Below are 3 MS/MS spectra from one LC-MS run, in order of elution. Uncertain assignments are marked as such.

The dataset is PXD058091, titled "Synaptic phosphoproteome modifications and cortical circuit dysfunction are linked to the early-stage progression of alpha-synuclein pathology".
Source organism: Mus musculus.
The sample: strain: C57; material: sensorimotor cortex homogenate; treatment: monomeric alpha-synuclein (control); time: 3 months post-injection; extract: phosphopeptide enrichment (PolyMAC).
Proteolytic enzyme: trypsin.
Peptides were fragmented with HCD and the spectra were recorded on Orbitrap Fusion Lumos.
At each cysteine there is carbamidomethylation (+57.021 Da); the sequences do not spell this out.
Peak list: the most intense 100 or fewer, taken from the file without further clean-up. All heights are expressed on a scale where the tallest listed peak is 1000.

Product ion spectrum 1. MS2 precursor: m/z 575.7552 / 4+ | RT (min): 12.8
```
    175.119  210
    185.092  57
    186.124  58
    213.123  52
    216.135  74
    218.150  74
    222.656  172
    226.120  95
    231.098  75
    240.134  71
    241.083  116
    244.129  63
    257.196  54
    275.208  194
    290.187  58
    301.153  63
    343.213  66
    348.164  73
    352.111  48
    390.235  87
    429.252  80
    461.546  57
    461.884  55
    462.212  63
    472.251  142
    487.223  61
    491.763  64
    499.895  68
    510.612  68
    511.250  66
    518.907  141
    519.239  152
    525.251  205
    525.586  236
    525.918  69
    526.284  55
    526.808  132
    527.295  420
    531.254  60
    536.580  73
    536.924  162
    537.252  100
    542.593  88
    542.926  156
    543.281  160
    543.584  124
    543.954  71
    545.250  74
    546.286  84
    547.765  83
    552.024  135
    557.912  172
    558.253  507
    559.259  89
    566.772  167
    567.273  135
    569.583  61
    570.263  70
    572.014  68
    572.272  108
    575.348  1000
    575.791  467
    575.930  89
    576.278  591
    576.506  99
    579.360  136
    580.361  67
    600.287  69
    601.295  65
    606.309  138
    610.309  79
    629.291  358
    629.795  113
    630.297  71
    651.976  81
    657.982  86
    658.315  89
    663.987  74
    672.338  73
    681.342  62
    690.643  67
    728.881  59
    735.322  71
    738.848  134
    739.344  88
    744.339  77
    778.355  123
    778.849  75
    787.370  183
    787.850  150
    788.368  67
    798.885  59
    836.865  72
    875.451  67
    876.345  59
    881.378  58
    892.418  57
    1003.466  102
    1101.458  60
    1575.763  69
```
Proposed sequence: KGEGDAAPSEEKAGS(+79.97)AETESAAK
Assignment confidence: 0.55
Could also be: KGEGDAAPSEEKAGSAETES(+79.97)AAK (prob. 0.15); KGEGDAAPS(+79.97)EEKAGSAETESAAK (prob. 0.10); KGEGDAAPSEEKAGSAET(+79.97)ESAAK (prob. 0.05)
Same sequence; the site is what is uncertain.
Peaks accounted for for the leading candidate: b2 186.124; y2 218.150; internal AAP 240.134; y5-H2O²⁺ 244.129; b5 487.223; y16³⁺ 557.912; b6 558.253; b6 iso1 559.259; b12²⁺ 600.287; a7 601.295; y6 606.309; b7 629.291; b7 iso1 630.297; y14-H2O²⁺ 735.322; y15-H3PO4²⁺ 738.848; y15-H3PO4²⁺ iso1 739.344; y16-H3PO4²⁺ 787.370; y15²⁺ 787.850; y11-H3PO4 1003.466; y11 1101.458

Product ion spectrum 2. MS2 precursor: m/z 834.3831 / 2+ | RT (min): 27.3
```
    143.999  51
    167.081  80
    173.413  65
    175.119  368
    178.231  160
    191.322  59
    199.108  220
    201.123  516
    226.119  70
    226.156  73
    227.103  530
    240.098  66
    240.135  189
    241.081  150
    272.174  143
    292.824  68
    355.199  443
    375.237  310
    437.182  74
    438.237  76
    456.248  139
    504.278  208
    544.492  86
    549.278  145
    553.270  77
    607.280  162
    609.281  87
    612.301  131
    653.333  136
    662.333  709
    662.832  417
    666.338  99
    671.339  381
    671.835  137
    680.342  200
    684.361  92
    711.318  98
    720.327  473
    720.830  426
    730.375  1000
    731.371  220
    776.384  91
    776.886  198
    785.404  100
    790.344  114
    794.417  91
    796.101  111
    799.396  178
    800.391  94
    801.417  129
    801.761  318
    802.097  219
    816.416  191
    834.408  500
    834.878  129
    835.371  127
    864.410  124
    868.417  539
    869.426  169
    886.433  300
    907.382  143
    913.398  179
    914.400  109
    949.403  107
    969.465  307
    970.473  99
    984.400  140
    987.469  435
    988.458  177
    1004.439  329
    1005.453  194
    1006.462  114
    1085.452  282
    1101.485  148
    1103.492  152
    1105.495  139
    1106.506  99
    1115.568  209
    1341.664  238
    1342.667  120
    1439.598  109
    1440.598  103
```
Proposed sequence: DIPEKTSS(+79.97)PEESIR
Assignment confidence: 0.95
Mods: phosphorylation on S8
Peaks accounted for: y1 175.119; internal PE-CO 199.108; a2 201.123; internal PE 227.103; internal PEK 355.199; y3 375.237; internal PEKT 456.248; y4 504.278; y10²⁺ 607.280; b6-H2O 666.338; y12-H3PO4²⁺ 671.339; y12-H3PO4²⁺ iso1 671.835; b6 684.361; y12-H2O²⁺ 711.318; y12²⁺ 720.327; y12²⁺ iso1 720.830; y6 730.375; prec-H3PO4²⁺ 785.404; y7-H3PO4 799.396; y8-H3PO4 886.433; y8 984.400; y9-H3PO4 987.469; y9 1085.452; y10-H3PO4 1115.568; y12-H3PO4 1341.664; y12-H3PO4 iso1 1342.667

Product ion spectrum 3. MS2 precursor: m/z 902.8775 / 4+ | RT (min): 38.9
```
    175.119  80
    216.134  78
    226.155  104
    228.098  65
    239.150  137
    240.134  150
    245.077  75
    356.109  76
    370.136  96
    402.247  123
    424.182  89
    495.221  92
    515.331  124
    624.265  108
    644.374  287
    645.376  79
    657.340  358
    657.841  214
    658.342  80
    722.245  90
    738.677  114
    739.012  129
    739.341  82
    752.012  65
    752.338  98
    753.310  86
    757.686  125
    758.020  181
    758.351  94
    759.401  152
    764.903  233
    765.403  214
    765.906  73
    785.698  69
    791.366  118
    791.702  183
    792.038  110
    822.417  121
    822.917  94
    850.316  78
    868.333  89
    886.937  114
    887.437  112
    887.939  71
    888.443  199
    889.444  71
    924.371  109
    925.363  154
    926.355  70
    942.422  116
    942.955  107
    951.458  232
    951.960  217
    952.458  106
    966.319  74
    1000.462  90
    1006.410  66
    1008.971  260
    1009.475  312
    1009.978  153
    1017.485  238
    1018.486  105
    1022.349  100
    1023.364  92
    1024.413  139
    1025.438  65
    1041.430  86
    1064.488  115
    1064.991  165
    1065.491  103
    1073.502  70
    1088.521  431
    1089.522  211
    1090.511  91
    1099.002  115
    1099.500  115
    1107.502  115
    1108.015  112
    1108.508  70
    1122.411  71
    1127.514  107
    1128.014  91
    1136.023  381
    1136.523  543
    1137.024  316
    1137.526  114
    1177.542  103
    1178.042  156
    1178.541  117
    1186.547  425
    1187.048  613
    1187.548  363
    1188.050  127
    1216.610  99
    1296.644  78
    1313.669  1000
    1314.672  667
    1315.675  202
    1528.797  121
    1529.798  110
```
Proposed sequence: QKS(+79.97)DAEEDGVTGS(+79.97)QDEEDSKPKAEEDEILNR
Assignment confidence: 0.95
Mods: phosphorylation on S3 and phosphorylation on S13 | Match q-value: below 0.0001
Peaks accounted for: y1 175.119; internal SK 216.134; internal KP 226.155; b2-H2O 239.150; b2-NH3 240.134; internal ED 245.077; b6²⁺ 370.136; y3 402.247; y4 515.331; y5 644.374; y5 iso1 645.376; y11²⁺ 657.340; y11²⁺ iso1 657.841; y11²⁺ iso2 658.342; b6-NH3 722.245; y6 759.401; y13²⁺ 764.903; y13²⁺ iso1 765.403; y13²⁺ iso2 765.906; y14²⁺ 822.417; y14²⁺ iso1 822.917; y15²⁺ 886.937; y15²⁺ iso1 887.437; y15²⁺ iso2 887.939; y7 888.443; y7 iso1 889.444; y16²⁺ 951.458; y16²⁺ iso1 951.960; y16²⁺ iso2 952.458; y8-NH3 1000.462; y17²⁺ 1008.971; y17²⁺ iso1 1009.475; y17²⁺ iso2 1009.978; y8 1017.485; y8 iso1 1018.486; b9-H2O 1022.349; y18-NH3²⁺ 1064.488; y18-NH3²⁺ iso1 1064.991; y18-NH3²⁺ iso2 1065.491; y9 1088.521; y9 iso1 1089.522; y19-H3PO4²⁺ 1107.502; y20-H3PO4²⁺ 1136.023; y20-H3PO4²⁺ iso1 1136.523; y20-H3PO4²⁺ iso2 1137.024; y20-H3PO4²⁺ iso3 1137.526; y21-H3PO4²⁺ 1186.547; y21-H3PO4²⁺ iso1 1187.048; y21-H3PO4²⁺ iso2 1187.548; y21-H3PO4²⁺ iso3 1188.050; y10 1216.610; y11-NH3 1296.644; y11 1313.669; y11 iso1 1314.672; y11 iso2 1315.675; y13 1528.797; y13 iso1 1529.798